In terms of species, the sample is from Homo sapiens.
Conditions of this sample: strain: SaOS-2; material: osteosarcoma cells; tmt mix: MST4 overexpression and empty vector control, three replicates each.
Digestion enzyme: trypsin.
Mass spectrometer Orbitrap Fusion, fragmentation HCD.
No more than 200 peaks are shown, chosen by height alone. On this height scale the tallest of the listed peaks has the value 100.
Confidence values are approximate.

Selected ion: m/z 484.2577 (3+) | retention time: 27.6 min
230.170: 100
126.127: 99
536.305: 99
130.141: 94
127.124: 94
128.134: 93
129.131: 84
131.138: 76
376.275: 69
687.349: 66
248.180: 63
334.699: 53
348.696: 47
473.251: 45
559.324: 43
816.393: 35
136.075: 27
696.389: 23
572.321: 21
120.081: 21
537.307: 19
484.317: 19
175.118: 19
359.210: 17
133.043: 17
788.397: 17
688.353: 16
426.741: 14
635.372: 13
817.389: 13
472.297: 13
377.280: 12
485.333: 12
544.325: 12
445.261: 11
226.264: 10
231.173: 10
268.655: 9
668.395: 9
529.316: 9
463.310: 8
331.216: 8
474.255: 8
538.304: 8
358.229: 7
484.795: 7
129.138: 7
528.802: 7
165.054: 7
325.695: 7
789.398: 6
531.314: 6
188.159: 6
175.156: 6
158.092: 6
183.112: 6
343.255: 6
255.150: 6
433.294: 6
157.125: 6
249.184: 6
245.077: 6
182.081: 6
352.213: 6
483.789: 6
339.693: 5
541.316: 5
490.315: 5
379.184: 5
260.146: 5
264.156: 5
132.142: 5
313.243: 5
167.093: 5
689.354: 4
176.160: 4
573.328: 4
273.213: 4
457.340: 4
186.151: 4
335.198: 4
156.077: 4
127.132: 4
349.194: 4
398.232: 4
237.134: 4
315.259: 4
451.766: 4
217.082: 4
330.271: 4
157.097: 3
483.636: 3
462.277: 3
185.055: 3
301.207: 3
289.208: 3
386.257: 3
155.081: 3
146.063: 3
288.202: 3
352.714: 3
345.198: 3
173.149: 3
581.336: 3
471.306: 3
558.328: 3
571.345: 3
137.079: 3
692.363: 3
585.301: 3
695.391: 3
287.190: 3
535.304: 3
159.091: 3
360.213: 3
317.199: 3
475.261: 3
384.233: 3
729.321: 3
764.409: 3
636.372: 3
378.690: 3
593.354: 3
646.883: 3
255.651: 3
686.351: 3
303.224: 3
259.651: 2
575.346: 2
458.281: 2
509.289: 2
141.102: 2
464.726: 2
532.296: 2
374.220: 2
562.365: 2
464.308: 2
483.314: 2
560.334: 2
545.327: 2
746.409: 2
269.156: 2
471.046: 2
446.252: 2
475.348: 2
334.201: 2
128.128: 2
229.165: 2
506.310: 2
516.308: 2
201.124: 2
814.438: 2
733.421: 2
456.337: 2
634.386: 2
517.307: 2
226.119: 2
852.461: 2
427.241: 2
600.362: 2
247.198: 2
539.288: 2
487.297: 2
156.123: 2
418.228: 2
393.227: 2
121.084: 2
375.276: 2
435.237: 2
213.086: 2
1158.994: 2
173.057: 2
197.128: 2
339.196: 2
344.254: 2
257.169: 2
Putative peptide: [TMT6plex]-ENVDEVC[Carbamidomethyl]K[TMT6plex]
Confidence: high
Modified residues: a TMT 6/10/11-plex tag on the N-terminus, carbamidomethylation on C7 and a TMT 6/10/11-plex tag on K8 | Elemental formula: C55[13C]8H105N13[15N]2O21S | Error: -1.8 ppm | Cleavages seen: 7 of 7 | Source protein: Transcription regulator protein BACH1 (BACH1, O14867) | Residues: 101-108 | Protein's organism: Homo sapiens | Observed mass: 1449.751 Da | Residues the ladder does not order: none
Marked peaks:
* 230.170 = cleaved tag
* 126.127 = reporter
* 536.305 = y2
* 130.141 = reporter
* 127.124 = reporter
* 128.134 = reporter
* 129.131 = reporter
* 131.138 = reporter
* 376.275 = y1
* 687.349 = b4
* 473.251 = b2
* 816.393 = b5
* 572.321 = b3
* 537.307 = y2 isotope
* 359.210 = b1
* 133.043 = imm(C(cam))
* 788.397 = a5
* 688.353 = b4 isotope
* 635.372 = y3
* 377.280 = y1 isotope
* 544.325 = a3
* 445.261 = a2
* 231.173 = cleaved tag isotope
* 268.655 = y2 2+
* 331.216 = a1
* 474.255 = b2 isotope
* 129.138 = reporter
* 789.398 = a5 isotope
* 260.146 = y2-NH3 2+
* 132.142 = reporter isotope
* 689.354 = b4 2nd isotope
* 573.328 = b3 isotope
* 127.132 = reporter
* 360.213 = b1 isotope
* 475.261 = b2 2nd isotope
* 764.409 = y4
* 636.372 = y3 isotope
* 545.327 = a3 isotope
* 746.409 = y4-H2O
* 269.156 = y2 2+ isotope
* 128.128 = reporter